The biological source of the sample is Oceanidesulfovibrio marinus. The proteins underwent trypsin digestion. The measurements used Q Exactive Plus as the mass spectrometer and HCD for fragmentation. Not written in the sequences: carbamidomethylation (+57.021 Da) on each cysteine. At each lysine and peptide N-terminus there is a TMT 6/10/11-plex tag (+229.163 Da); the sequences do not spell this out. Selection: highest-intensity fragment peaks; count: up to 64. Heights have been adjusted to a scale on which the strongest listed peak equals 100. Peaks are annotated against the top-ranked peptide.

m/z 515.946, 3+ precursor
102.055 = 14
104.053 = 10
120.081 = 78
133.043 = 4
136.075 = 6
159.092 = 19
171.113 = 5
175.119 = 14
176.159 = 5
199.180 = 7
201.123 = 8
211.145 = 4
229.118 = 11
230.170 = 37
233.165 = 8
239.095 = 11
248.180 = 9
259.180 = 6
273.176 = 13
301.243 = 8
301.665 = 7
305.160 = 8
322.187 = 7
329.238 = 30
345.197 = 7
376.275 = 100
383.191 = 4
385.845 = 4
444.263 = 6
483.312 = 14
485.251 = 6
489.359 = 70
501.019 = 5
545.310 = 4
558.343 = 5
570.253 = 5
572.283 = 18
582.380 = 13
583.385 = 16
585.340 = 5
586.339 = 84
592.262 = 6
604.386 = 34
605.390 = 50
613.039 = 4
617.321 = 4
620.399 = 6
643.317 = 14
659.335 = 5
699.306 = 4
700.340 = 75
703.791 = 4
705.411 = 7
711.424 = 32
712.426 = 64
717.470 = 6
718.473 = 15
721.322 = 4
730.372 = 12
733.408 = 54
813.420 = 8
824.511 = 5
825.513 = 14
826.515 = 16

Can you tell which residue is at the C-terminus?
Arginine (R).

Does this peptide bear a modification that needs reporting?
None to report.

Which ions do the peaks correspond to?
{"175.12": "y1 +R", "322.19": "y2 +F", "485.25": "y3 +Y", "572.28": "y4 +S", "643.32": "y5 +A", "700.34": "y6 +G", "813.42": "y7 +L", "345.20": "b1 +D", "444.26": "b2 +V", "586.34": "b4 +AA", "733.41": "b5 +F", "305.16": "y2-NH3", "558.34": "a4", "705.41": "a5", "120.08": "immonium F", "136.08": "immonium Y", "230.17": "intact tag"}

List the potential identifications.
DVAAFLGASYFR
Match confidence: 0.99
Could also be: nothing close